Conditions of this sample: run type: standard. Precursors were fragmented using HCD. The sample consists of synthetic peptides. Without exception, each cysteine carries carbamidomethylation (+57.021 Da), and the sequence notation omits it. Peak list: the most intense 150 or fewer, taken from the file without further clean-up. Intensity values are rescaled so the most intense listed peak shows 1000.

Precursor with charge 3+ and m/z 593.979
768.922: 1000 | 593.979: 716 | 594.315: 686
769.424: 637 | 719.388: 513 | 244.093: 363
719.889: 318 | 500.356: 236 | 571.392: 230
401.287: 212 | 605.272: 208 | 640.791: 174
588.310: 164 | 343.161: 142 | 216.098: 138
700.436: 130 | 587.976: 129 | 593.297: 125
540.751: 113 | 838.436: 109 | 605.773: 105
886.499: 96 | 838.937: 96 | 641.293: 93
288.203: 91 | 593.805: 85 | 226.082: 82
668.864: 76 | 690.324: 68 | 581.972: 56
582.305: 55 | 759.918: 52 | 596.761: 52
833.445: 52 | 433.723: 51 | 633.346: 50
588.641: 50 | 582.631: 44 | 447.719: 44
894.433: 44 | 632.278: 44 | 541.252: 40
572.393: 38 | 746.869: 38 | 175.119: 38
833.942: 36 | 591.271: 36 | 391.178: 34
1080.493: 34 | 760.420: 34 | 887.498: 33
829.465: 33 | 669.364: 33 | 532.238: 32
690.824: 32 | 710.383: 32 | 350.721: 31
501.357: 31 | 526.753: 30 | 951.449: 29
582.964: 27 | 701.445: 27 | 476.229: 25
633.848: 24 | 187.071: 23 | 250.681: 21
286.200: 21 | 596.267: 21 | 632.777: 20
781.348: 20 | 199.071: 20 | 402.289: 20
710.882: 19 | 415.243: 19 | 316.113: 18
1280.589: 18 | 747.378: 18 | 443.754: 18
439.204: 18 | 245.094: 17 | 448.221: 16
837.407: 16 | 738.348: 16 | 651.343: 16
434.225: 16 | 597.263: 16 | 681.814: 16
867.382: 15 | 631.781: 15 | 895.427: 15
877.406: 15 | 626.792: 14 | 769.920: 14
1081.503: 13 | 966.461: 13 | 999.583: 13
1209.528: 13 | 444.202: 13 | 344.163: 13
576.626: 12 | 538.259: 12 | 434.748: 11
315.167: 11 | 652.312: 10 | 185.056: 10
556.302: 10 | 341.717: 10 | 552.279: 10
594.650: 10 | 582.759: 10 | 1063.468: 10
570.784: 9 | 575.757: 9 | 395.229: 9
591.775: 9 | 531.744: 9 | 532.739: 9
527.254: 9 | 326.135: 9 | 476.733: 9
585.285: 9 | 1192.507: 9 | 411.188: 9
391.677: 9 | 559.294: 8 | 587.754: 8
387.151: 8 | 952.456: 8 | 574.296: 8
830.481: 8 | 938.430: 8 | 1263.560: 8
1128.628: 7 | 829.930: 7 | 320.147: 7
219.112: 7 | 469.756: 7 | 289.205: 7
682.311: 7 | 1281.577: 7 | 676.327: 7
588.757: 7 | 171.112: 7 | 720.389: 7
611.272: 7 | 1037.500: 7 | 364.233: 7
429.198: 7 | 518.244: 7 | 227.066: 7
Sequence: NEVTAHELGEEAVLLR
Est. probability: 99%
Modified residues: none | Monoisotopic mass: 1778.9163 Da | Explained intensity: 88% | Stretches of unproven order: none
What each peak is: 175.12 [y1] | 288.20 [y2] | 401.29 [y3] | 500.36 [y4] | 250.68 [y4^2] | 571.39 [y5] | 286.20 [y5^2] | 700.44 [y6] | 350.72 [y6^2] | 415.24 [y7^2] | 886.50 [y8] | 443.75 [y8^2] | 999.58 [y9] | 1128.63 [y10] | 633.35 [y11^2] | 668.86 [y12^2] | 719.39 [y13^2] | 768.92 [y14^2] | 833.45 [y15^2] | 244.09 [b2] | 343.16 [b3] | 781.35 [b7] | 391.18 [b7^2] | 894.43 [b8] | 447.72 [b8^2] | 951.45 [b9] | 476.23 [b9^2] | 1080.49 [b10] | 540.75 [b10^2] | 1209.53 [b11] | 605.27 [b11^2] | 640.79 [b12^2] | 690.32 [b13^2] | 746.87 [b14^2] | 341.72 [y6-H2O^2] | 434.75 [y8-H2O^2] | 556.30 [y10-NH3^2] | 710.38 [y13-H2O^2] | 759.92 [y14-H2O^2] | 226.08 [b2-H2O] | 227.07 [b2-NH3] | 326.14 [b3-NH3] | 877.41 [b8-NH3] | 439.20 [b8-NH3^2] | 1063.47 [b10-NH3] | 531.74 [b10-H2O^2] | 532.24 [b10-NH3^2] | 1192.51 [b11-NH3] | 596.27 [b11-H2O^2] | 596.76 [b11-NH3^2] | 1263.56 [b12-NH3] | 631.78 [b12-H2O^2] | 632.28 [b12-NH3^2] | 681.81 [b13-NH3^2] | 738.35 [b14-NH3^2] | 216.10 [a2] | 315.17 [a3] | 587.98 [precursor-H2O^3] | 593.98 [precursor^3] | 171.11 [internal LG] | 187.07 [internal GE] | 316.11 [internal GEE] | 387.15 [internal GEEA] | 429.20 [internal ELGE] | 245.09 [b2 isotope] | 289.21 [y2 isotope] | 344.16 [b3 isotope] | 391.68 [b7^2 isotope] | 402.29 [y3 isotope] | 448.22 [b8^2 isotope] | 476.73 [b9^2 isotope] | 501.36 [y4 isotope] | 532.74 [b10-NH3^2 isotope] | 541.25 [b10^2 isotope] | 572.39 [y5 isotope] | 588.31 [precursor-H2O^3 isotope] | 588.64 [precursor-H2O^3 2nd isotope] | 594.32 [precursor^3 isotope] | 594.65 [precursor^3 2nd isotope] | 597.26 [b11-NH3^2 isotope] | 605.77 [b11^2 isotope] | 632.78 [b12-NH3^2 isotope] | 633.85 [y11^2 isotope] | 641.29 [b12^2 isotope] | 669.36 [y12^2 isotope] | 682.31 [b13-NH3^2 isotope] | 690.82 [b13^2 isotope] | 701.45 [y6 isotope] | 710.88 [y13-H2O^2 isotope] | 719.89 [y13^2 isotope] | 720.39 [y13^2 2nd isotope] | 760.42 [y14-H2O^2 isotope] | 769.42 [y14^2 isotope] | 769.92 [y14^2 2nd isotope] | 833.94 [y15^2 isotope] | 887.50 [y8 isotope] | 952.46 [b9 isotope] | 1081.50 [b10 isotope]